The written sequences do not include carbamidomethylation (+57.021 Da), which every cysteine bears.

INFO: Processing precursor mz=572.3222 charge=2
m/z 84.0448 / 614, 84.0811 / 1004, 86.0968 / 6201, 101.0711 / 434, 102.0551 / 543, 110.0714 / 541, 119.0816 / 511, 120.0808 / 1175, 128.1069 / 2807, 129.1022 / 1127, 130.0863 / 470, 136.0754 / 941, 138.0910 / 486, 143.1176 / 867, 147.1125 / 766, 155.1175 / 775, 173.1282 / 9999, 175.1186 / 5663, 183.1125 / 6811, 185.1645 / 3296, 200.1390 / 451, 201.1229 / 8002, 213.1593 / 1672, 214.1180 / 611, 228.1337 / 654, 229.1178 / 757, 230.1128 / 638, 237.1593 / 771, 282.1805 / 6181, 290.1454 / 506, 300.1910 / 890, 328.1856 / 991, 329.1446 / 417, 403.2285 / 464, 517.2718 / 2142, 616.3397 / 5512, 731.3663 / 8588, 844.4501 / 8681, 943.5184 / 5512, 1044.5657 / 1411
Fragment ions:
y1+ +R	175.1186
y2+ +D	290.1454
y5+ +INV	616.3397
y6+ +D	731.3663
y7+ +I	844.4501
y8+ +V	943.5184
y9+ +T	1044.5657
b2+ +VT	201.1229
b3+ +V	300.1910
b2-H2O+	183.1125
b3-H2O+	282.1805
a2+	173.1282
VI-CO internal	185.1645
IN-CO internal	200.1390
VI internal	213.1593
NV internal	214.1180
IN internal	228.1337
ID internal	229.1178
VID internal	328.1856
NVD internal	329.1446
imm. L/I	86.0968
Suggested sequence: VTVIDINVDR, probability 0.99
PTMs: none
Chemical formula: C49H86N14O17
Precursor mass error: +0.3 ppm
Matched intensity: 83%
Species: Tepidanaerobacter acetatoxydans
Neutral mass: 1142.630 Da

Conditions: The sample: organism: SEM1b microbial consortium (Ruminiclostridium thermocellum, Coprothermobacter proteolyticus, Methanothermobacter thermautotrophicus and others); material: cells from culture; medium: spruce cellulose medium; time: 18 h. Digested with trypsin. Spectra were recorded on Q Exactive using HCD fragmentation.